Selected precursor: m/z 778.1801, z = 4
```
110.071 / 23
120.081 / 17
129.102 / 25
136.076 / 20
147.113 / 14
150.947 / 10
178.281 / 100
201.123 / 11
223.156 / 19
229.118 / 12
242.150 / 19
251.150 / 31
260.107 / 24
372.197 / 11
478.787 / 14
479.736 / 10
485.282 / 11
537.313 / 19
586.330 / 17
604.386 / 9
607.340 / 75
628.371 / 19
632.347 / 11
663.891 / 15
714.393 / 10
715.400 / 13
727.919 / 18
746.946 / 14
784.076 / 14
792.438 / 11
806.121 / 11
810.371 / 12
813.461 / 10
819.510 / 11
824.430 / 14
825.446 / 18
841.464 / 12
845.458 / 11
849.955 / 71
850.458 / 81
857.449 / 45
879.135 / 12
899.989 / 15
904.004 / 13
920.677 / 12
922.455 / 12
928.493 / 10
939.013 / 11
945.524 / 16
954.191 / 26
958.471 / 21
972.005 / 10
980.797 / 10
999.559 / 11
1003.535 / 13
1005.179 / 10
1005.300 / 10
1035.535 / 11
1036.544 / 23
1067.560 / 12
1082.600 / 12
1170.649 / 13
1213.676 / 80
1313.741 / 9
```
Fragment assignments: 110.071 = immonium H; 129.102 = y1-H2O; 147.113 = y1; 223.156 = a2; 242.150 = int LAG; 251.150 = b2; 372.197 = y6-NH3(2+); 478.787 = b9(2+); 607.340 = y10(2+); 628.371 = b11(2+); 663.891 = b12(2+); 727.919 = b13(2+); 792.438 = b14(2+); 819.510 = b8; 849.955 = b15(2+); 850.458 = b15(2+)+i; 945.524 = b25(3+); 1003.535 = y8; 1213.676 = y10
Proposed sequence: HLLLTLAGHWLAQEDVVPLDKLEELEK
Certainty: probable
Alternatives: n/a
Modifications: none | Molecular formula: C143H229N35O42 | Monoisotopic mass: 3108.6859 Da | Backbone bonds with an ion: 12 of 26 | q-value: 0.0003 | Protein's organism: Homo sapiens | Precursor neutral mass: 3108.691 Da | Order not fixed by the main ion series: H1-L2, L3-G8, W10-L11, P18-L19, D20-L25

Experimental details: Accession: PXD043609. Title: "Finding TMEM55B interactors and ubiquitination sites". The sample material stems from Homo sapiens. Experimental condition: strain: U2OS; material: cells; genotype: overexpression of TMEM55B-GFP; extract: GFP immunoprecipitation, gel bands. Digestion protease: trypsin. MS/MS on Orbitrap Fusion Lumos, fragmentation by HCD.